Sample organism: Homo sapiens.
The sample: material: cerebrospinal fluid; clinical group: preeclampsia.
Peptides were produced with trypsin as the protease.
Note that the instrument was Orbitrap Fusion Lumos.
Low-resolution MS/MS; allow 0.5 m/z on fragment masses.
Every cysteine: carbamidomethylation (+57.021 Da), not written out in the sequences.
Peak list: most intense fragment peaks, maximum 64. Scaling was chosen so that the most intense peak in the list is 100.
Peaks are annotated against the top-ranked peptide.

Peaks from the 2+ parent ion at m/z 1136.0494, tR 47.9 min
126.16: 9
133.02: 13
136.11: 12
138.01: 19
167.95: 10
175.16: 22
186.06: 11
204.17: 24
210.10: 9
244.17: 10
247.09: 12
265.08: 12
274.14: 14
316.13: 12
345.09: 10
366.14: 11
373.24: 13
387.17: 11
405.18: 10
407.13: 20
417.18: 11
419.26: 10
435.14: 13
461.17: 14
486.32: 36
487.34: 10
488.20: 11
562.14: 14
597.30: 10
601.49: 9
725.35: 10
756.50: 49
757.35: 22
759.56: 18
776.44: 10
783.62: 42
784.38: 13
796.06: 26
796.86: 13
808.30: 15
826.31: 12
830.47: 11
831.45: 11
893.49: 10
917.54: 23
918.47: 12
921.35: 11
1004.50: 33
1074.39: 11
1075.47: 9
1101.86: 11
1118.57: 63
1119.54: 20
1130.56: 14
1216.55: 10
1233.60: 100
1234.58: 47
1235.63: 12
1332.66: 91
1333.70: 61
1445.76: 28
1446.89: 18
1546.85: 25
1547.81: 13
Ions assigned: 175.16: y1 +R | 274.14: y2 +V | 373.24: y3 +V | 486.32: y4 +L | 601.49: y5 +D | 759.56: y7 +SA | 830.47: y8 +A | 917.54: y9 +S | 1004.50: y10 +S | 1118.57: y11 +N | 1233.60: y12 +D | 1332.66: y13 +V | 1445.76: y14 +I | 1546.85: y15 +T | 265.08: b2 +YT | 597.30: b5 +CTA | 725.35: b6 +Q | 826.31: b7 +T | 1216.55: y12-NH3 | 247.09: b2-H2O | 407.13: b3-H2O | 808.30: b7-H2O | 921.35: b8-H2O | 487.34: y4 isotope | 918.47: y9 isotope | 1119.54: y11 isotope | 1234.58: y12 isotope | 1333.70: y13 isotope | 1446.89: y14 isotope | 1547.81: y15 isotope
Proposed peptides:
#1 YTCTAQTIVDNSSASADLVVR (99%)
Modified residues: only the fixed ones
Molecular formula: C94H155N27O36S
Calculated monoisotopic mass: 2270.0849 Da
Mass error: -0.3 ppm
Explained intensity: 61%
Bond coverage: 16 of 20
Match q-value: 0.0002
Taxon: Homo sapiens
Measured neutral mass: 2270.084 Da